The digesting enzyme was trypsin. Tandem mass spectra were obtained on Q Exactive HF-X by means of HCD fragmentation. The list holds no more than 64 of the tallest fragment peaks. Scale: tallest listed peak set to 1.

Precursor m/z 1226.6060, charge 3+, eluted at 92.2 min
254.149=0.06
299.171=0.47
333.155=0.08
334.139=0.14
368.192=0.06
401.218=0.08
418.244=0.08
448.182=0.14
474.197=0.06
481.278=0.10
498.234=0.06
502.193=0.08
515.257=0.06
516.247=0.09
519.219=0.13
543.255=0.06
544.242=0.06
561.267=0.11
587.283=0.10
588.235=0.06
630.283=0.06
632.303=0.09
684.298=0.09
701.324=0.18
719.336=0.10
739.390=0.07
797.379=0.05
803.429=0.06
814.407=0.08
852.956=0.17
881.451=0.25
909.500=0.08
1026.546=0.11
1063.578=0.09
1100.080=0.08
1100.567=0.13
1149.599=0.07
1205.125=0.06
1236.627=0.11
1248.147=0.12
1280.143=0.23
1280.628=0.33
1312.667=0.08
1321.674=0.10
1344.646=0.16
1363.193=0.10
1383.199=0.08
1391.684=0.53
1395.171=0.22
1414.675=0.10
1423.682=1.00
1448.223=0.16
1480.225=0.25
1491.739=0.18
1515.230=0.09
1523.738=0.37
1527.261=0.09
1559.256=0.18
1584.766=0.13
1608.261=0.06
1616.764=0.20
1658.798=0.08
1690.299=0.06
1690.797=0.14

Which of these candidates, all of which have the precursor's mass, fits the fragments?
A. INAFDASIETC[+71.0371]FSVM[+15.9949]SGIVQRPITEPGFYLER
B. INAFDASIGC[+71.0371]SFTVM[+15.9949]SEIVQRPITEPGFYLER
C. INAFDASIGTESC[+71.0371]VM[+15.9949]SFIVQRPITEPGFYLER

INAFDASIGTESC[+71.0371]VM[+15.9949]SFIVQRPITEPGFYLER (C). b and y ions with a match: 16 for A, 17 for B and 23 for C.

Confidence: 0.90
Annotated peaks: 299.17 b3+, 333.16 int NAF, 334.14 int AFD, 448.18 int NAFD, 543.26 b5-H2O+, 544.24 b5-NH3+, 561.27 b5+, 632.30 b6+, 701.32 b7-H2O+, 719.34 b7+, 739.39 y12++, 803.43 y13++, 814.41 b8-H2O+, 852.96 y14++, 881.45 y7+, 909.50 y15++, 1026.55 y17++, 1100.08 y18++, 1149.60 y19++, 1236.63 y20++, 1280.14 y21++, 1312.67 y22-CH4SO++, 1321.67 y11+, 1344.65 y22++, 1395.17 y23++, 1414.68 y24-H2O++, 1423.68 y24++, 1480.23 y25++, 1515.23 y26-NH3++, 1523.74 y26++, 1527.26 y27-CH4SO++, 1559.26 y27++, 1608.26 y28-NH3++, 1616.76 y28++, 1690.30 y29++, 1690.80 y29++ 13C